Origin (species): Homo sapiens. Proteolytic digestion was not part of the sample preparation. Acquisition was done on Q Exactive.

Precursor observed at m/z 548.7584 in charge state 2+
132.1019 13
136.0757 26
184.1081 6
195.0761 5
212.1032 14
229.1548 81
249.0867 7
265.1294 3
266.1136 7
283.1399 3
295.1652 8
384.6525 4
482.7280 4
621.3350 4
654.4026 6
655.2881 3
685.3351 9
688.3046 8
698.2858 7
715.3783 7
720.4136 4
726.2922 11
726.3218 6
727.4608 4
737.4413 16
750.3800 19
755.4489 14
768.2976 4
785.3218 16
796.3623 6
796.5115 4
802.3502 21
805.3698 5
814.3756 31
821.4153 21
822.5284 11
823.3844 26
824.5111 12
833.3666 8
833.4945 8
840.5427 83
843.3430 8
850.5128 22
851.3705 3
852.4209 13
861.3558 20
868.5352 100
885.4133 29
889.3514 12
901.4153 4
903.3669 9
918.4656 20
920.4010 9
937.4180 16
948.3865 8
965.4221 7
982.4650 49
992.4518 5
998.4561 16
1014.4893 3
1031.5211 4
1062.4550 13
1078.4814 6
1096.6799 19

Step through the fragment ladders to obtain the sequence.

The neutral mass calculated from the precursor m/z 548.7584 and charge 2+ is 1095.502 Da.

y ladder from the C-terminus, baseline water + proton = 19.018:
y1 132.1019: +113.0841 = L/I
y2 295.1652: +163.0633 = Y
y? 685.3351: +390.1699 = a stretch that the mass alone does not identify
y? 814.3756: +129.0405 = E
y? 885.4133: +71.0377 = A
y? 982.4650: +97.0517 = P
The whole peptide (MH+) lies 114.04 above the last y ion, matching N

We read the b series from the N-terminus, starting from a proton (1.007):
b2 212.1032: +211.0959 = a gap, perhaps N + P
b3 283.1399: +71.0367 = A
b? 802.3502: +519.2103 = a stretch that the mass alone does not identify
b? 965.4221: +163.0719 = Y
End of the b ladder to MH+ - H2O: 113.08 = L/I

Reading, N- to C-terminus: NPAE[390.1699 Da]YL (unresolved stretches are given as masses). L = Leu or Ile.

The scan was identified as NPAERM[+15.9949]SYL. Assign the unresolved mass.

RM[+15.9949]S weighs 390.169, for the gap of 390.1699.
Whole peptide: calculated 1095.502 Da, measured 1095.502.

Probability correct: 99%
Fragment assignments:
y1	132.1019
immonium Y	136.0757
a2	184.1081
b2-17	195.0761
b2	212.1032
b3-18	265.1294
b3-17	266.1136
b3	283.1399
y2	295.1652
y8-18^2+	482.7280
y5-64	621.3350
y5	685.3351
internal-PAERM[+15.9949]S	688.3046
b6-17	698.2858
y6-64	750.3800
b7-17	785.3218
y6-18	796.3623
b7	802.3502
y6	814.3756
y7-64	821.4153
y7	885.4133
b8-64	901.4153
y8-64	918.4656
a8	937.4180
b8-17	948.3865
b8	965.4221
y8	982.4650